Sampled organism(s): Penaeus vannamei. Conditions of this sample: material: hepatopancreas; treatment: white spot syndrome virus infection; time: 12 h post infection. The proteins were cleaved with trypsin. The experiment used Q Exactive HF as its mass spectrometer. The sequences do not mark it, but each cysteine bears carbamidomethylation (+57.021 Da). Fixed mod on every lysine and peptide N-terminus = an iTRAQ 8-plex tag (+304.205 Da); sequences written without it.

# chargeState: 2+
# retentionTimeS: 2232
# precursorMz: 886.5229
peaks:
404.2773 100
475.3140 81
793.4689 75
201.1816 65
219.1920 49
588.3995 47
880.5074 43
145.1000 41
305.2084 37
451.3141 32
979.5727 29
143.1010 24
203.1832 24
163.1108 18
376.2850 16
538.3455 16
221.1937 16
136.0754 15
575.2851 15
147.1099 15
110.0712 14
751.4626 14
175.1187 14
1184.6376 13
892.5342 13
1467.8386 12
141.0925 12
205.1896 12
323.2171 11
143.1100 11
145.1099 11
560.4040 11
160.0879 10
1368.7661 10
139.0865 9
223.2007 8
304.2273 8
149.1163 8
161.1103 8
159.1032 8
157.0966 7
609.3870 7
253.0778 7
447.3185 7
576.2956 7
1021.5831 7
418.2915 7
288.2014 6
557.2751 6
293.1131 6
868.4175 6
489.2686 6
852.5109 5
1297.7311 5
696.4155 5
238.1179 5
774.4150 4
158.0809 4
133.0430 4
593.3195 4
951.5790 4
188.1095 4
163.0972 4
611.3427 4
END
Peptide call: VAIYEVPSASK - 99%
Elemental formula: C67[13C]14H134N18[15N]2O23 | Error: -1.6 ppm | Intensity explained: 51% | Bonds covered: 10 of 10 | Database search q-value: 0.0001 | Residues the ladder does not order: none
Peak assignments: 404.2773 is b1, 475.3140 is b2, 793.4689 is y5, 588.3995 is b3, 880.5074 is b5, 451.3141 is y1, 979.5727 is b6, 376.2850 is a1, 538.3455 is y2, 136.0754 is immonium Y, 751.4626 is b4, 1184.6376 is y8, 892.5342 is y6, 560.4040 is a3, 1368.7661 is y10, 609.3870 is y3, 447.3185 is a2, 1021.5831 is y7, 293.1131 is YE internal, 852.5109 is a5, 1297.7311 is y9, 696.4155 is y4, 951.5790 is a6